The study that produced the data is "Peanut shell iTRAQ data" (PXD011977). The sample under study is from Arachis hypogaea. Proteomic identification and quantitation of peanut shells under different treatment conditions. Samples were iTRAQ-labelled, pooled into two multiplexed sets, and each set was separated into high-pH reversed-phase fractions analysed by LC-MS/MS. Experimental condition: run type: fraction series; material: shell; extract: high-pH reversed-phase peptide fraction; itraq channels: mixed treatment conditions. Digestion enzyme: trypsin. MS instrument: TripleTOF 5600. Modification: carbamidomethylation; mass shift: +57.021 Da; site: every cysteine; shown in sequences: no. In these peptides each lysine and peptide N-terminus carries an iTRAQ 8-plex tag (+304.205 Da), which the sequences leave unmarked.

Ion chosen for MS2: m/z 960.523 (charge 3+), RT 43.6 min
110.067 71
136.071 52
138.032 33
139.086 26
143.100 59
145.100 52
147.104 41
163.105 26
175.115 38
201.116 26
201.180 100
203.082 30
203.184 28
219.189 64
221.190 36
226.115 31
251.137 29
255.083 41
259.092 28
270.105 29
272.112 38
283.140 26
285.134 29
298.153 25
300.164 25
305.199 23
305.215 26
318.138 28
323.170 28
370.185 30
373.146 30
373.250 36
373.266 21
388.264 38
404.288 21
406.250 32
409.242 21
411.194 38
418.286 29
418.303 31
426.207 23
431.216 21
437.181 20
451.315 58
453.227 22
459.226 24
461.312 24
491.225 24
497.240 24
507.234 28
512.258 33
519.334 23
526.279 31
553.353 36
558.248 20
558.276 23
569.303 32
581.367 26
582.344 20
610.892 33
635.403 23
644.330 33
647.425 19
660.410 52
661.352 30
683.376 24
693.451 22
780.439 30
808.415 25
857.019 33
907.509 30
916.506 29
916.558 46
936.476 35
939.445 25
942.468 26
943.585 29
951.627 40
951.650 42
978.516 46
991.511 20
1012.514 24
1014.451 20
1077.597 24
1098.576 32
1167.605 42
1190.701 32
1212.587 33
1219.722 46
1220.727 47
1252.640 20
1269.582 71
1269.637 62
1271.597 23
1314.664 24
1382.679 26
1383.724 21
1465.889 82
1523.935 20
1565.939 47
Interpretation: TLKPGDVFVFPQGQLHFQVN - 45%
Measured neutral mass: 2878.547 Da
Interpreted peaks: 660.410 = b7++; 1220.727 = b6; 1565.939 = b9; 951.650 = b3; 1167.605 = y10; 553.353 = b5++; 857.019 = b10++; 942.468 = y8; 1314.664 = y11; 519.334 = b2